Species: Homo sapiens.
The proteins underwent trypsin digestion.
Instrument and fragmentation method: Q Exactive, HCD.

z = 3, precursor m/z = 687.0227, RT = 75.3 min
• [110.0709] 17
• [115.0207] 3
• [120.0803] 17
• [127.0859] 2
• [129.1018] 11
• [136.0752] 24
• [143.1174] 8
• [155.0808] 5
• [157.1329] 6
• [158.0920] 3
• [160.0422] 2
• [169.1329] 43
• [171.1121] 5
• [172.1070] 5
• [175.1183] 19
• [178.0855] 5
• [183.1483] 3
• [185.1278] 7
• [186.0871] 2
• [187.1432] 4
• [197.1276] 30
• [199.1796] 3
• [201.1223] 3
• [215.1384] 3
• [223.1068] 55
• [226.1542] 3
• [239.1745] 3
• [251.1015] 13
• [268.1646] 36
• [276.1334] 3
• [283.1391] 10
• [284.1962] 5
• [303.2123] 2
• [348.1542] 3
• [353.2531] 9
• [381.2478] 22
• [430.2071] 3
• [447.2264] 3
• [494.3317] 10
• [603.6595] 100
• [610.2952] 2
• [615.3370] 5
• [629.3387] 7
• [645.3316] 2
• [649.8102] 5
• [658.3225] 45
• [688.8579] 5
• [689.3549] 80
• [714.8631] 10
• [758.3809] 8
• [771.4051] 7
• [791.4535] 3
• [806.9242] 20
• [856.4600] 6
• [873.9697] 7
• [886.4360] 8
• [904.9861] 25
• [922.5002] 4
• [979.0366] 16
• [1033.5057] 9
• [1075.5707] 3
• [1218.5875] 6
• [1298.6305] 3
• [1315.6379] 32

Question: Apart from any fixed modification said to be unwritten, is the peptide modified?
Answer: No modifications to list.

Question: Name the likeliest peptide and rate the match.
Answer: SYPVALIPGQFQEYYKR
Reliability: very strong, 99%
Not ruled out: none found

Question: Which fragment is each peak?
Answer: 120.0803 = imm F, 136.0752 = imm Y, 158.0920 = y1-NH3, 175.1183 = y1, 223.1068 = a2, 251.1015 = b2, 268.1646 = int(PVA), 283.1391 = int(PGQ), 284.1962 = int(VAL), 303.2123 = y2, 348.1542 = b3, 381.2478 = int(PVAL), 430.2071 = int(PGQF), 447.2264 = b4, 494.3317 = int(PVALI), 603.6595 = y15^3, 629.3387 = y4, 649.8102 = y10-NH3^2, 658.3225 = y10^2, 714.8631 = y11^2, 758.3809 = y5, 771.4051 = y12^2, 806.9242 = y13^2, 856.4600 = y14^2, 886.4360 = y6, 904.9861 = y15^2, 1033.5057 = y7, 1218.5875 = y9, 1315.6379 = y10